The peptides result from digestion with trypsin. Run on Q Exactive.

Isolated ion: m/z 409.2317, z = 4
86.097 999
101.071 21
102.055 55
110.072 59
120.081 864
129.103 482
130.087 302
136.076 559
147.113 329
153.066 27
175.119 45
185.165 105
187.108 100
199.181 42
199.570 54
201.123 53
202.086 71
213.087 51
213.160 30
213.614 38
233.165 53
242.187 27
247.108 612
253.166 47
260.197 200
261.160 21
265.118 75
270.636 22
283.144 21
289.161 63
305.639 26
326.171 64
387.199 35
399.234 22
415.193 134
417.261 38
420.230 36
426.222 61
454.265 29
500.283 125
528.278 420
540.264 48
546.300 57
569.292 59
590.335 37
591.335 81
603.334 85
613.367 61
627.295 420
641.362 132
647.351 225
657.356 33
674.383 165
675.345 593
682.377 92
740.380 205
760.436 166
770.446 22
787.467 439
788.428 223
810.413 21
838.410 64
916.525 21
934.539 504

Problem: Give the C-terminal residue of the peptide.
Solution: Arginine [R].

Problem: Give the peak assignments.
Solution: 175.119 y1 +R, 289.161 y3 +GG, 426.222 y4 +H, 213.614 y4++, 540.264 y5 +N, 270.636 y5++, 627.295 y6 +S, 740.380 y7 +I, 420.230 y8++ +V, 454.265 b4, 569.292 b5 +D, 682.377 b6 +I, 305.639 y6-NH3++, 201.123 a2, 326.171 int PDI, 86.097 imm. L/I, 110.072 imm. H

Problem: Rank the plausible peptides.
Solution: {"DLKPDIIVISNHGGR": "secure, 99%"}

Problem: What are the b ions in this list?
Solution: b4, b5 and b6.

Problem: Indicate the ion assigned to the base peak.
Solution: Peak m/z 86.097 -> imm. L/I: the immonium ion of leucine or isoleucine.

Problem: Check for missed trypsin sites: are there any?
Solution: None.